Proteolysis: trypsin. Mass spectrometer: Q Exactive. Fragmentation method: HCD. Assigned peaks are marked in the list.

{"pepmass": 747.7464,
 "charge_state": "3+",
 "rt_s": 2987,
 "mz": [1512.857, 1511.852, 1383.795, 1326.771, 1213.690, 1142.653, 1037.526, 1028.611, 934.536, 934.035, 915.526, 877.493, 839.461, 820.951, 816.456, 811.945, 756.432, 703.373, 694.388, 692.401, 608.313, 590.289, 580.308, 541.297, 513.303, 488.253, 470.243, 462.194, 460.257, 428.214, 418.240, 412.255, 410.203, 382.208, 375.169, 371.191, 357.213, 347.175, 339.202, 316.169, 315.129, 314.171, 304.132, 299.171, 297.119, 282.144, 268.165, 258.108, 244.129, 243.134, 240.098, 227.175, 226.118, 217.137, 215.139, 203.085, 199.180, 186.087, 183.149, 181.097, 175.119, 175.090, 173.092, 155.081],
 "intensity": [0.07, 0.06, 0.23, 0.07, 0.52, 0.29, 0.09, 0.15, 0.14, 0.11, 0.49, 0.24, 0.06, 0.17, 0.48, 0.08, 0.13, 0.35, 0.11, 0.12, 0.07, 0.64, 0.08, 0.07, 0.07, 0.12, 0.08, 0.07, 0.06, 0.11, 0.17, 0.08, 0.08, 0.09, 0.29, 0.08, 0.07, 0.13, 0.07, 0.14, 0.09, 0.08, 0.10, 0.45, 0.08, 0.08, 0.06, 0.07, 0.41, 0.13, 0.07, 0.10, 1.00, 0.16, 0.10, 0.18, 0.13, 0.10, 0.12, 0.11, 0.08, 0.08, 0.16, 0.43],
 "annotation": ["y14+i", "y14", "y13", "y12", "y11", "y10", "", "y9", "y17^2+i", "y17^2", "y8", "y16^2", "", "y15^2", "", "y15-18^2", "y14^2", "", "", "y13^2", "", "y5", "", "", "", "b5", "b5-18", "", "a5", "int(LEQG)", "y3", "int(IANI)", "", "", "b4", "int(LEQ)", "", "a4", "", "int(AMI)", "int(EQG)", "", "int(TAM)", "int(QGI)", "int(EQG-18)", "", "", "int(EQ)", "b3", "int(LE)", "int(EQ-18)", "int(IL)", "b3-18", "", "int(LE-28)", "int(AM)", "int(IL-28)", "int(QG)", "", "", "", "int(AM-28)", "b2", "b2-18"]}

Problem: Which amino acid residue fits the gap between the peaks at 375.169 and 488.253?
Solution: The separation is 113.084, consistent with leucine or isoleucine (L/I) at residue mass 113.084.

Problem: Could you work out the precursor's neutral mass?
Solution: (m/z − 1.00728) × 3 = 2240.217 Da.

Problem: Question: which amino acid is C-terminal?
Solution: Lysine (K)

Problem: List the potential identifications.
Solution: ATAMILEQGIANIILVGDRDK
Reliability: fairly high
Runners-up: nothing close

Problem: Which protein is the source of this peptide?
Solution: Phosphate acetyltransferase (pta, L7VJK4, Thermoclostridium stercorarium), residues 32 to 52.

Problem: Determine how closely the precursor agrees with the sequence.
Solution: The error is -1.1 ppm, given a calculated m/z of 747.7472.

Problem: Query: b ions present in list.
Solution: b2, b3, b4 and b5.

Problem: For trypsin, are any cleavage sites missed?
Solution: The number of missed sites is 1: after R19.